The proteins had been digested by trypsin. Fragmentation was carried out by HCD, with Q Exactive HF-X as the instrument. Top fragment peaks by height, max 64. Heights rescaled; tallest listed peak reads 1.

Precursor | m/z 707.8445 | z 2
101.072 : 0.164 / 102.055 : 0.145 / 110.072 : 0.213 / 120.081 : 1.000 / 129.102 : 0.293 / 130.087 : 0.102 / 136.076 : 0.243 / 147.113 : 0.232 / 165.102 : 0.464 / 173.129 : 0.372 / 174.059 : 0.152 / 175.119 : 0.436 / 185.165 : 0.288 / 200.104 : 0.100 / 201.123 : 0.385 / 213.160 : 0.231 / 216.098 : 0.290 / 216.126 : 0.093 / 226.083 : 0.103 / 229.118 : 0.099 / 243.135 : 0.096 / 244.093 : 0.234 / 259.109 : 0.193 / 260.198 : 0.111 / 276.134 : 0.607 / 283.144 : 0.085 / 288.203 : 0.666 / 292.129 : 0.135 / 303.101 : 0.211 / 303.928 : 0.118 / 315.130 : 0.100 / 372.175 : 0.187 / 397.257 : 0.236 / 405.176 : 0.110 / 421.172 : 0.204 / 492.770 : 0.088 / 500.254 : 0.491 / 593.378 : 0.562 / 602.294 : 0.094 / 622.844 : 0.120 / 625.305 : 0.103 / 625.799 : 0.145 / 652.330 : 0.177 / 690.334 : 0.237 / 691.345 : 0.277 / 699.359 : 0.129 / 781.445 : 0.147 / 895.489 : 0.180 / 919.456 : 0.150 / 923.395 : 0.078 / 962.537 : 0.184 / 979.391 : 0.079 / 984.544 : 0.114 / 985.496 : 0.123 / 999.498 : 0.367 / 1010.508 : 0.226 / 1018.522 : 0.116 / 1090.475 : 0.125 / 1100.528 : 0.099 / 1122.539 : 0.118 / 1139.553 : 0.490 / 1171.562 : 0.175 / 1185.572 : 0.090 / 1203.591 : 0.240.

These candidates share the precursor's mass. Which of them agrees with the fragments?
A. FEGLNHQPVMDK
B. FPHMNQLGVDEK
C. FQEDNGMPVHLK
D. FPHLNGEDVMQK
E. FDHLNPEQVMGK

Option C.

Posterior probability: 99%
Peak annotations:
| m/z | ion |
|---|---|
| 101.072 | imm. Q |
| 102.055 | imm. E |
| 110.072 | imm. H |
| 120.081 | imm. F |
| 129.102 | y1-H2O |
| 130.087 | y1-NH3 |
| 147.113 | y1 |
| 259.109 | b2-NH3 |
| 260.198 | y2 |
| 276.134 | b2 |
| 397.257 | y3 |
| 405.176 | b3 |
| 593.378 | y5 |
| 625.305 | y11-H2O(2+) |
| 625.799 | y11-NH3(2+) |
| 781.445 | y7 |
| 895.489 | y8 |
| 1010.508 | y9 |
| 1122.539 | y10-NH3 |
| 1139.553 | y10 |